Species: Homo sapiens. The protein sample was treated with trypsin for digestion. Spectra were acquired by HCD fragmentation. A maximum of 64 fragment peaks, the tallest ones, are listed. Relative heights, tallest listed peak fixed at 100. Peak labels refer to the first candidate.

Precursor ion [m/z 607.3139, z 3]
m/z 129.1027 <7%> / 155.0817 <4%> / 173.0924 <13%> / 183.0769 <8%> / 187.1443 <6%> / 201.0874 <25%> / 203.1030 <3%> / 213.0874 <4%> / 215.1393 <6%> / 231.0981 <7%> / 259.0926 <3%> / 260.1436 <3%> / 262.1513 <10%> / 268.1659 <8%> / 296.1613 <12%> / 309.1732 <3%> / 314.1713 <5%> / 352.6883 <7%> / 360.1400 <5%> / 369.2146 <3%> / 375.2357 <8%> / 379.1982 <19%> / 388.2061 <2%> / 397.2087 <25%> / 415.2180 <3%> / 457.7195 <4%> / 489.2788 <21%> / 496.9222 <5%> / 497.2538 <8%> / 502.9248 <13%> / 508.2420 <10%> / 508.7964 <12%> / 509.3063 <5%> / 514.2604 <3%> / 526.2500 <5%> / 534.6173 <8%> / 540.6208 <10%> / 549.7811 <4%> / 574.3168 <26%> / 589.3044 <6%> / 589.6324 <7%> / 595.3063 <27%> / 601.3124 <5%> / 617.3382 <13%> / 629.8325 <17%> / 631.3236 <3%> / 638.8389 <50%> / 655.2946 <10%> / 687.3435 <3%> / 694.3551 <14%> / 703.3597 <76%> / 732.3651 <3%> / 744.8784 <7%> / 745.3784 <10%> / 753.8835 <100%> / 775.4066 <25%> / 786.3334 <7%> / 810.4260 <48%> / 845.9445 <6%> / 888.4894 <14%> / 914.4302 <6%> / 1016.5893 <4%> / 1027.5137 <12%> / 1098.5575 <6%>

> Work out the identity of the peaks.
262.1513 y2 +SR, 375.2357 y3 +I, 489.2788 y4 +N, 617.3382 y5 +Q, 309.1732 y5++, 352.6883 y6++ +S, 775.4066 y7 +A, 388.2061 y7++, 888.4894 y8 +L, 1016.5893 y9 +K, 508.7964 y9++, 574.3168 y10++ +M, 638.8389 y11++ +E, 703.3597 y12++ +E, 753.8835 y13++ +T, 502.9248 y13+++, 810.4260 y14++ +L, 540.6208 y14+++, 845.9445 y15++ +A, 201.0874 b2 +EA, 314.1713 b3 +L, 415.2180 b4 +T, 687.3435 y6-NH3, 379.1982 y7-H2O++, 629.8325 y11-H2O++, 694.3551 y12-H2O++, 744.8784 y13-H2O++, 183.0769 b2-H2O, 296.1613 b3-H2O, 397.2087 b4-H2O, 526.2500 b5-H2O, 655.2946 b6-H2O, 786.3334 b7-H2O, 914.4302 b8-H2O, 457.7195 b8-H2O++, 1027.5137 b9-H2O, 514.2604 b9-H2O++, 1098.5575 b10-H2O, 549.7811 b10-H2O++, 173.0924 a2, 601.3124 prec-H2O+++, 187.1443 LT-CO internal, 203.1030 TE-CO internal, 213.0874 TE-H2O internal, 215.1393 LT internal, 231.0981 TE internal, 259.0926 EE internal, 260.1436 MK internal, 360.1400 TEE internal, 745.3784 y13-H2O++ iso1

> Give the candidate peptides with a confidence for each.
EALTEEMKLASQNISR
P(correct): 0.99
Also possible: none close